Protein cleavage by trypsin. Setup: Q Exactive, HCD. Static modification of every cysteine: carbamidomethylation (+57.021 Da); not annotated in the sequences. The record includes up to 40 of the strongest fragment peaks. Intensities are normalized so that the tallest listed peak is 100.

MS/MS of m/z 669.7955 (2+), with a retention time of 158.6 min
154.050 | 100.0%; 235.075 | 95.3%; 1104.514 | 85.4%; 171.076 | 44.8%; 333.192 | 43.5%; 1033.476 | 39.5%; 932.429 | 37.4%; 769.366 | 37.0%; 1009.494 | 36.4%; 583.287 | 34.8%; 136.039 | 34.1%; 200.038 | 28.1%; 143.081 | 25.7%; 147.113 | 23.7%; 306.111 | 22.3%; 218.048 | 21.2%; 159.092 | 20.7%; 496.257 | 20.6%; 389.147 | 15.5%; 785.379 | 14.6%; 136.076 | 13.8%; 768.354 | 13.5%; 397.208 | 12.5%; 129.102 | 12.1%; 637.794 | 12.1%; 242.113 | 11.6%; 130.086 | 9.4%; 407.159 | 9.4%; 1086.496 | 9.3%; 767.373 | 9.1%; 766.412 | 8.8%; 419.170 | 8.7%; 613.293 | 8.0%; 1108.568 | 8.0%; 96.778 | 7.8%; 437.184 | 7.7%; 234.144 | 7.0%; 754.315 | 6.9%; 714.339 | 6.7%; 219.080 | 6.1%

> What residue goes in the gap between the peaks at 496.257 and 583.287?
The gap is 87.030, which matches serine (S), residue mass 87.032.

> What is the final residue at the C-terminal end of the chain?
It is lysine (K).

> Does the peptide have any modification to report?
Yes, as follows: oxidation on M2.

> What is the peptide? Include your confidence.
SM[Oxidation]ATYWSYWK
Conf.: high
Alternatives: none in contention

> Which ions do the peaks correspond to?
- y1, 147.113
- y2, 333.192
- y3, 496.257
- y4, 583.287
- y5, 769.366
- y6, 932.429
- y7, 1033.476
- y8, 1104.514
- b2, 235.075
- b3, 306.111
- b4, 407.159
- y1-18, 129.102
- y1-17, 130.086
- y8-18, 1086.496
- b2-64, 171.076
- b3-64, 242.113
- b4-18, 389.147
- precursor-64^2+, 637.794
- internal M[Oxidation]A, 219.080
- internal YWS-18, 419.170
- internal YWS, 437.184
- imm Y, 136.076
- imm W, 159.092

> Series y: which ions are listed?
y1, y2, y3, y4, y5, y6, y7 and y8.

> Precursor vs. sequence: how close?
The error is +1.0 ppm, given a calculated m/z of 669.7948.

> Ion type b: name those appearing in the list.
b2, b3 and b4.